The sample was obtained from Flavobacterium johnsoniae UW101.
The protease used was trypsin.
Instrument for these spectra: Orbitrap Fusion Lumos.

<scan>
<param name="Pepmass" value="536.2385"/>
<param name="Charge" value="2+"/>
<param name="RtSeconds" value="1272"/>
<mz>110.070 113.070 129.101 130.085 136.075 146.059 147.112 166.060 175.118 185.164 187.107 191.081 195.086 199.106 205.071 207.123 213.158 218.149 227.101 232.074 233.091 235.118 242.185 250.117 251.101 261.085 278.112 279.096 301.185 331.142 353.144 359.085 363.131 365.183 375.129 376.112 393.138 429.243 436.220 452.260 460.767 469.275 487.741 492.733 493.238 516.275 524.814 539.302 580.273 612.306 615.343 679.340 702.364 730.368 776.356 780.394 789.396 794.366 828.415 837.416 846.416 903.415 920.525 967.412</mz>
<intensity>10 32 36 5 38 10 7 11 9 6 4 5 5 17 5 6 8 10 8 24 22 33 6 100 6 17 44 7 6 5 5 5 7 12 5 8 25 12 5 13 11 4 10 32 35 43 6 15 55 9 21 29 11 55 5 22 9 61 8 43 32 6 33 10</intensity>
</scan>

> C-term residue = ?
Lysine, i.e. K.

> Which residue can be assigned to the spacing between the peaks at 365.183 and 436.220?
With a residue mass of 71.037, alanine (A) matches the gap of 71.037.

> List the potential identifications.
NYDVSGAM(ox)AK
Probability: 0.99

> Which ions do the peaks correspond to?
| m/z | ion |
|---|---|
| 147.11 | y1+ |
| 218.15 | y2+ |
| 365.18 | y3+ |
| 436.22 | y4+ |
| 493.24 | y5+ |
| 580.27 | y6+ |
| 679.34 | y7+ |
| 794.37 | y8+ |
| 278.11 | b2+ |
| 393.14 | b3+ |
| 129.10 | y1-H2O+ |
| 130.09 | y1-NH3+ |
| 301.19 | y3-CH4SO+ |
| 429.24 | y5-CH4SO+ |
| 516.28 | y6-CH4SO+ |
| 615.34 | y7-CH4SO+ |
| 730.37 | y8-CH4SO+ |
| 776.36 | y8-H2O+ |
| 261.09 | b2-NH3+ |
| 375.13 | b3-H2O+ |
| 376.11 | b3-NH3+ |
| 250.12 | a2+ |
| 363.13 | int(SGAM(ox)) |
| 136.08 | imm. Y |